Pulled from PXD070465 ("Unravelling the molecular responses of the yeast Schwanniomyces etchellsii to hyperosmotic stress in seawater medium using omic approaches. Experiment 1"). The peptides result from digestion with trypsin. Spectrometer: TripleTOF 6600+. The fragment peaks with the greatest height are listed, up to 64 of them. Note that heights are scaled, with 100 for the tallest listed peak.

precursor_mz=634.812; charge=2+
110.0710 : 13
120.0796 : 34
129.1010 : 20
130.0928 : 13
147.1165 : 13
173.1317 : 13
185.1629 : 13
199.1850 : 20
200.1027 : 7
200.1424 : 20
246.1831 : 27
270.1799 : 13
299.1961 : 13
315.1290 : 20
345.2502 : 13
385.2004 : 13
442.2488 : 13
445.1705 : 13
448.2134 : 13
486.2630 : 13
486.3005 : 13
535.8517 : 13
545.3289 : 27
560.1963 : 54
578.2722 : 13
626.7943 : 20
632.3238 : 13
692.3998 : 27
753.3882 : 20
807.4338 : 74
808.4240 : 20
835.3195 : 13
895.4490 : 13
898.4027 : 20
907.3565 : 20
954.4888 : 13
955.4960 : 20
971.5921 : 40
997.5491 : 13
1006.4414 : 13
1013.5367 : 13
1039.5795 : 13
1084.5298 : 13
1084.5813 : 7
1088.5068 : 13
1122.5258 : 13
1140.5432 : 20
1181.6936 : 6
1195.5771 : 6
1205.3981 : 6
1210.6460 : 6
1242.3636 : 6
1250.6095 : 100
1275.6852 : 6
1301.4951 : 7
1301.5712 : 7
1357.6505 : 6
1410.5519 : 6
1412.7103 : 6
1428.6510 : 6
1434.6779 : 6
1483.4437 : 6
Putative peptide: QGEFDFEAVVK
Probability correct: 0.99
Chemical formula: C58H85N13O19
Calculated monoisotopic mass: 1267.6085 Da
Matched peaks:
  246.1831 y2
  345.2502 y3
  545.3289 y5
  692.3998 y6
  807.4338 y7
  954.4888 y8
  1140.5432 y10
  315.1290 b3
  1122.5258 b10
  129.1010 y1-H2O
  445.1705 b4-NH3
  560.1963 b5-NH3
  835.3195 b7-H2O
  907.3565 b8-NH3
  270.1799 internal AVV
  120.0796 imm F